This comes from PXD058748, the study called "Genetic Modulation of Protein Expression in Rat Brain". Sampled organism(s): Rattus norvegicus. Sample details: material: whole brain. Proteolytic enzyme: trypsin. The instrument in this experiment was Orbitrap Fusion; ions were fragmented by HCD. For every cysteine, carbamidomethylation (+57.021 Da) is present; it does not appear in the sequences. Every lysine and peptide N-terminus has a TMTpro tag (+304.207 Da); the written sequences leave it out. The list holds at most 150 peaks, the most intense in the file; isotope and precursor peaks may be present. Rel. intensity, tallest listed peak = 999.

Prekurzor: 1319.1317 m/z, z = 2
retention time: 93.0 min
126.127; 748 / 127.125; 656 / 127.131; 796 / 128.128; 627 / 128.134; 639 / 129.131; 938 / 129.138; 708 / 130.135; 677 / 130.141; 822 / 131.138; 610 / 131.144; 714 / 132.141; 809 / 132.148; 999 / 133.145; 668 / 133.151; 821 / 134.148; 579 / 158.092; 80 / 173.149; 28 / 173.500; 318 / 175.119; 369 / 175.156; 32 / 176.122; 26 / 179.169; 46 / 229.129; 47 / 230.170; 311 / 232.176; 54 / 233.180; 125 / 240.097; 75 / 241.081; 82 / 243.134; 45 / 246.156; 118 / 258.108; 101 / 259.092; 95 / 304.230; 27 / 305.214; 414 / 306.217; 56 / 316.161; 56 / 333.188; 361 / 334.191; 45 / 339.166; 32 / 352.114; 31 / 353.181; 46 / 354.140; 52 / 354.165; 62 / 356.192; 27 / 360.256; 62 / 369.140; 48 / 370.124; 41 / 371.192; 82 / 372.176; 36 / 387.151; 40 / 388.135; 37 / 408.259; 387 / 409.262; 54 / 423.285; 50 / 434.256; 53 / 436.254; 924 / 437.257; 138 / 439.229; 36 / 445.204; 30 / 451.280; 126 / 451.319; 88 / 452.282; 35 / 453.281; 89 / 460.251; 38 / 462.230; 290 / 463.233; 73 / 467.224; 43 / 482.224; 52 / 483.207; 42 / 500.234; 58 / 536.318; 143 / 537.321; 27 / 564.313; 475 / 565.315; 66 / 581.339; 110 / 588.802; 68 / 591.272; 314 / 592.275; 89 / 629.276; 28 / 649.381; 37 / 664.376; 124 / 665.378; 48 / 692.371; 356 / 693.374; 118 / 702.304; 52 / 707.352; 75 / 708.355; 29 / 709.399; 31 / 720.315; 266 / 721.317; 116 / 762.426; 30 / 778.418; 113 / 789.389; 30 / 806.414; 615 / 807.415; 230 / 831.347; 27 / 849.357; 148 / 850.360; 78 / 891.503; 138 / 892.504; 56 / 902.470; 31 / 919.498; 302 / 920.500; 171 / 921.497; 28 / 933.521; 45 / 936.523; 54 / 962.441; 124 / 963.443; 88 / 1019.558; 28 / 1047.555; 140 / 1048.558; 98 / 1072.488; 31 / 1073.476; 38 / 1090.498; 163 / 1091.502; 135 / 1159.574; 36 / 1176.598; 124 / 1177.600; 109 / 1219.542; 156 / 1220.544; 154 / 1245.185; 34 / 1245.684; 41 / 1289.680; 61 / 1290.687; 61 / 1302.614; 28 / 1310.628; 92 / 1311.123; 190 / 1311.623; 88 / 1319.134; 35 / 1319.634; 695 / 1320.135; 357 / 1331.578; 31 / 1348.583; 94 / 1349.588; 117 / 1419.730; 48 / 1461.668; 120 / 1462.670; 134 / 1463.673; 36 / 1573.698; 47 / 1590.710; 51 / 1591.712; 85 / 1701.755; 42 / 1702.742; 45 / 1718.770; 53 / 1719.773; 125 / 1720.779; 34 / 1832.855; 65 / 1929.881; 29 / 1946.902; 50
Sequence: MQQNIQELEEQLEEEESAR
Confidence: almost certain, 99%
Modified residues: only the fixed ones | Formula: C102[13C]7H178N28[15N]2O43S | Monoisotopic mass: 2636.2560 Da | Precursor mass error: -2.7 ppm | Intensity explained: 85% | Cleavages seen: 18 of 18 | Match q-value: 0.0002 | From protein: Myosin-9 (Myh9, Q62812) | Observed mass: 2636.249 Da | Residues whose order the peaks leave open: none
Assignments:
* 126.127 = reporter
* 127.125 = reporter
* 127.131 = reporter
* 128.128 = reporter
* 128.134 = reporter
* 129.131 = reporter
* 129.138 = reporter
* 130.135 = reporter
* 130.141 = reporter
* 131.138 = reporter
* 131.144 = reporter
* 132.141 = reporter
* 132.148 = reporter
* 133.145 = reporter
* 133.151 = reporter
* 134.148 = reporter
* 158.092 = y1-NH3
* 175.119 = y1
* 176.122 = y1 iso1
* 229.129 = y2-NH3
* 240.097 = internal-QE-H2O
* 241.081 = internal-EE-H2O
* 243.134 = internal-EL
* 246.156 = y2
* 258.108 = internal-QE
* 259.092 = internal-EE
* 305.214 = intact tag
* 306.217 = intact tag iso1
* 316.161 = y3-NH3
* 333.188 = y3
* 334.191 = y3 iso1
* 353.181 = internal-IQE-H2O
* 354.165 = internal-ELE-H2O
* 356.192 = internal-QNI
* 369.140 = internal-EEQ-H2O
* 370.124 = internal-EEE-H2O
* 371.192 = internal-IQE
* 372.176 = internal-ELE
* 387.151 = internal-EEQ
* 388.135 = internal-EEE
* 408.259 = a1
* 409.262 = a1 iso1
* 436.254 = b1
* 437.257 = b1 iso1
* 445.204 = y4-NH3
* 462.230 = y4
* 463.233 = y4 iso1
* 500.234 = internal-QELE
* 536.318 = a2
* 537.321 = a2 iso1
* 564.313 = b2
* 565.315 = b2 iso1
* 591.272 = y5
* 592.275 = y5 iso1
* 664.376 = a3
* 665.378 = a3 iso1
* 692.371 = b3
* 693.374 = b3 iso1
* 702.304 = y6-H2O
* 720.315 = y6
* 721.317 = y6 iso1
* 778.418 = a4
* 789.389 = b4-NH3
* 806.414 = b4
* 807.415 = b4 iso1
* 831.347 = y7-H2O
* 849.357 = y7
* 850.360 = y7 iso1
* 891.503 = a5
* 892.504 = a5 iso1
* 902.470 = b5-NH3
* 919.498 = b5
* 920.500 = b5 iso1
* 921.497 = b5 iso2
* 962.441 = y8
* 963.443 = y8 iso1
* 1019.558 = a6
* 1047.555 = b6
* 1048.558 = b6 iso1
* 1072.488 = y9-H2O
* 1073.476 = y9-NH3
* 1090.498 = y9
* 1091.502 = y9 iso1
* 1159.574 = b7-NH3
* 1176.598 = b7
* 1177.600 = b7 iso1
* 1219.542 = y10
* 1220.544 = y10 iso1
* 1289.680 = b8
* 1290.687 = b8 iso1
* 1310.628 = precursor-NH3++
* 1311.123 = precursor-NH3++ iso1
* 1311.623 = precursor-NH3++ iso2
* 1319.134 = precursor++
* 1348.583 = y11
* 1349.588 = y11 iso1
* 1461.668 = y12
* 1462.670 = y12 iso1
* 1463.673 = y12 iso2
* 1590.710 = y13
* 1591.712 = y13 iso1
* 1701.755 = y14-NH3
* 1718.770 = y14